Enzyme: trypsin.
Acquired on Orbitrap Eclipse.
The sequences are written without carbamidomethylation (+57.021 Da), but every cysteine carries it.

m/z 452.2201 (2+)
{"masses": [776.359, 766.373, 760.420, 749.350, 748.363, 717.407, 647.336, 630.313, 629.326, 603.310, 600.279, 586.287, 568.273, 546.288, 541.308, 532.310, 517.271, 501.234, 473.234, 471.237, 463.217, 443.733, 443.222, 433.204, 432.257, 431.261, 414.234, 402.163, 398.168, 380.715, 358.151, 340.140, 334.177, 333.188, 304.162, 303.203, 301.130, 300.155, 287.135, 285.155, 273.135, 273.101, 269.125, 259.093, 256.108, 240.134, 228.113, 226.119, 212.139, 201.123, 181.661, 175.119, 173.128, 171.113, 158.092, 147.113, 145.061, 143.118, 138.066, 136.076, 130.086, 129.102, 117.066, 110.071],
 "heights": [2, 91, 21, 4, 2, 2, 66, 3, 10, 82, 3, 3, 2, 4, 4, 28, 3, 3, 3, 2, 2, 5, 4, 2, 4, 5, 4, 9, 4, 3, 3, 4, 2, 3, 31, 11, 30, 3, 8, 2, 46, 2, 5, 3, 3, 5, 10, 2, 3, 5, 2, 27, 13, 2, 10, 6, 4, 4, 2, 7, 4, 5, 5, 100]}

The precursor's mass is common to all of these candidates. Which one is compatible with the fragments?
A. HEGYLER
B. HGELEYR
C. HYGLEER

Candidate C: HYGLEER.

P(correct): 99%
Ion assignments:
110.071 → Imm-H
136.076 → Imm-Y
143.118 → int. GL-CO
158.092 → y1-NH3
171.113 → int. GL
175.119 → y1
259.093 → int. EE
273.135 → a2
287.135 → y2-NH3
300.155 → int. GLE
301.130 → b2
304.162 → y2
334.177 → int. YGL
340.140 → b3-H2O
358.151 → b3
433.204 → y3
463.217 → int. YGLE
471.237 → b4
546.288 → y4
586.287 → y5-NH3
600.279 → b5
603.310 → y5
748.363 → y6-H2O
749.350 → y6-NH3
766.373 → y6
Likely interfering peptide: GSLDTQGVK (2+), giving b2 145.061, y1 147.113, y3 303.203, y4 431.261, y5 532.310, y6 647.336, y7 760.420